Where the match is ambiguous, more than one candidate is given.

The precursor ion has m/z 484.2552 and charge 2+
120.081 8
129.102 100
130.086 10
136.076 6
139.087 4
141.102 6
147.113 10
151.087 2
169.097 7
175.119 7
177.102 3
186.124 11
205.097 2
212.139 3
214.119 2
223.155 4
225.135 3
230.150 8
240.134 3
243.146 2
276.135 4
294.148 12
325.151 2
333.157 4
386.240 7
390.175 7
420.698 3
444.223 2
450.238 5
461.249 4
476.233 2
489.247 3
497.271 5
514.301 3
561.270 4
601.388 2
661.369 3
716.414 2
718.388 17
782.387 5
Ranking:
1. GKGFQGVM(+15.99)K, probability 0.99
Modified residues: oxidation on M8
Elemental formula: C42H70N12O12S
Intensity explained: 79%
Bonds covered: 5 of 8
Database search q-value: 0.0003
Protein's organism: Treponema denticola
Observed mass: 966.496 Da
Order not fixed by the main ion series: G1-K2, F4-Q5, G6-V7
Interpreted peaks:
120.081 8 Imm-F
129.102 100 y1-H2O
130.086 10 y1-NH3
136.076 6 unknown
139.087 4 unknown
141.102 6 unknown
147.113 10 y1
151.087 2 unknown
169.097 7 b2-NH3
175.119 7 unknown
177.102 3 unknown
186.124 11 b2
205.097 2 unknown
212.139 3 unknown
214.119 2 unknown
223.155 4 unknown
225.135 3 b3-H2O
230.150 8 y2-CH4SO
240.134 3 unknown
243.146 2 b3
276.135 4 y2-H2O
294.148 12 y2
325.151 2 unknown
333.157 4 internal GFQ
386.240 7 y4-CH4SO
390.175 7 internal GFQG
420.698 3 unknown
444.223 2 unknown
450.238 5 y4
461.249 4 internal KGFQ
476.233 2 unknown
489.247 3 unknown
497.271 5 unknown
514.301 3 y5-CH4SO
561.270 4 y5-NH3
601.388 2 unknown
661.369 3 y6-CH4SO
716.414 2 unknown
718.388 17 y7-CH4SO
782.387 5 y7

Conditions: Origin (species): Treponema denticola ATCC 35405. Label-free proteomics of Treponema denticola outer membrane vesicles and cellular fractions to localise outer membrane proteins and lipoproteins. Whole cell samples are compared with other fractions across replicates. Recorded for this sample: strain: ATCC 35405. Protease used: trypsin. Tandem mass spectra were obtained on Q Exactive by means of HCD fragmentation.